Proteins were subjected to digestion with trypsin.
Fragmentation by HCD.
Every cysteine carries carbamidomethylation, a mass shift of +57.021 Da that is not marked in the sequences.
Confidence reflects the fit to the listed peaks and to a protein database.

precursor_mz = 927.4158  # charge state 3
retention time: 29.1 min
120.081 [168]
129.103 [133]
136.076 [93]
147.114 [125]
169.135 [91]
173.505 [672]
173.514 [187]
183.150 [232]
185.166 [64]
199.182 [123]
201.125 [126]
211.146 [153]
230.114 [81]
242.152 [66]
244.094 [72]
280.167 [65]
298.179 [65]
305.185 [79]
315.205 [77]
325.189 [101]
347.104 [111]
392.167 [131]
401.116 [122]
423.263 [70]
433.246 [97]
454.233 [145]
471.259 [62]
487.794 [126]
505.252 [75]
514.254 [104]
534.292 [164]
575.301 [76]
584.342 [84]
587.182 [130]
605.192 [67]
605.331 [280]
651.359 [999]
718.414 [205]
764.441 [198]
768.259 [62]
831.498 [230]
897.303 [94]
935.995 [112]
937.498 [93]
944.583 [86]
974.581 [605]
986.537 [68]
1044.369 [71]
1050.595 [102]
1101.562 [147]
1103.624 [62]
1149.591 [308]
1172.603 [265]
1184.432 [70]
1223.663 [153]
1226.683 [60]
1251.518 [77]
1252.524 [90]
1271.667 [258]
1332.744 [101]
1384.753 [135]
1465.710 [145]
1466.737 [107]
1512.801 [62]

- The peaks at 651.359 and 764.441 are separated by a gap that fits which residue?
  For a gap of 113.082, the match is leucine or isoleucine (L/I), with residue mass 113.084.

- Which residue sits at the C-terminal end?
  Lysine, K.

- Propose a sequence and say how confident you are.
  EECADYEFGTLSDCEPIIPMYLK
Confidence: 0.99

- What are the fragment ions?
  120.08: imm. F, 129.10: y1-H2O, 136.08: imm. Y, 147.11: y1, 347.10: int(CAD), 392.17: int(PMY), 401.12: b3-H2O, 423.26: y3, 487.79: y8(2+), 505.25: int(IPMY), 587.18: b5-H2O, 605.19: b5, 651.36: y5, 764.44: y6, 768.26: b6, 897.30: b7, 974.58: y8, 1044.37: b8, 1103.62: y9, 1184.43: b10-H2O, 1465.71: y12

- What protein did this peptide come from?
  Asparagine synthetase [glutamine-hydrolyzing] 1 (ASN1, P49089), residues 85 to 107.

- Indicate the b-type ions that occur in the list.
  b5, b6, b7 and b8.